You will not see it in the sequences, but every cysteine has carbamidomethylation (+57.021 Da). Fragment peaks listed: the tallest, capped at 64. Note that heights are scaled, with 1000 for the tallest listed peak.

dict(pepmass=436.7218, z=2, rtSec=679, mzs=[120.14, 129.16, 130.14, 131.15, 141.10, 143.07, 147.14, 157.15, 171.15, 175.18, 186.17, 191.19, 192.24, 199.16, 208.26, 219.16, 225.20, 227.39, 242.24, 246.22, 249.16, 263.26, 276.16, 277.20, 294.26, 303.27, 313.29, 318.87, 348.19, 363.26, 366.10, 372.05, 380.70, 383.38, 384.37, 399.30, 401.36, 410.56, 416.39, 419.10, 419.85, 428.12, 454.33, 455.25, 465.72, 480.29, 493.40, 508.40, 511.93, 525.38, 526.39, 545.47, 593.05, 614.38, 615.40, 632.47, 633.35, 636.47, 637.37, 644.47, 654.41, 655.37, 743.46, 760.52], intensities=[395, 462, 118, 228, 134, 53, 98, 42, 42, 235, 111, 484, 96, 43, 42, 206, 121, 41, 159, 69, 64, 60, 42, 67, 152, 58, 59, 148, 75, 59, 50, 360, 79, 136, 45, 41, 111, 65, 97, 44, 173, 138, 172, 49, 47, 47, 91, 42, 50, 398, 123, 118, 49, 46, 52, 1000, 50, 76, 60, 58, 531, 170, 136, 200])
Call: AFEAAHAR
Confidence: 0.99
Lower-ranked matches: none close
Mods: none | Formula: C38H57N13O11 | Calculated monoisotopic mass: 871.4300 Da | Error: -1.1 ppm | Protein match: Adenylate kinase (A0A913Y9L5) | Location: 250-257 | Neutral mass: 871.429 Da | Order not fixed by the main ion series: A1-F2
Fragment annotation: y6 654.41, a2 191.19, y5 525.38, F immonium 120.14, y1 175.18, b2 219.16, y4 454.33, y6 isotope 655.37, y6-H2O 2+ 318.87, precursor-H2O 2+ 428.12, y3 383.38, y5 isotope 526.39, y7 2+ or b4-H2O 401.36, y6-H2O 636.47, b3 348.19, y2 246.22, y5 2+ 263.26, y4 isotope 455.25, y3 isotope 384.37, y1-H2O 157.15, y5-NH3 508.40

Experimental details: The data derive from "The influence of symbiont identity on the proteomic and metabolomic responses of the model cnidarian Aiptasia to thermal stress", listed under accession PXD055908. The material is from Exaiptasia diaphana. Host fraction separated from symbionts by centrifugation, freeze-dried; proteins from metabolite-extraction pellet by filter-aided prep (SDC, reduction, alkylation, trypsin), C18 desalting; nanoLC C18 gradient, Orbitrap Fusion Lumos DDA top-20 HCD, ion-trap MS2. Sample conditions: material: host tissue fraction (symbionts removed). Cleaved with trypsin. The instrument was Orbitrap Fusion Lumos, and the fragmentation method was HCD. Fragments were measured at unit resolution, so match them within 0.5 m/z.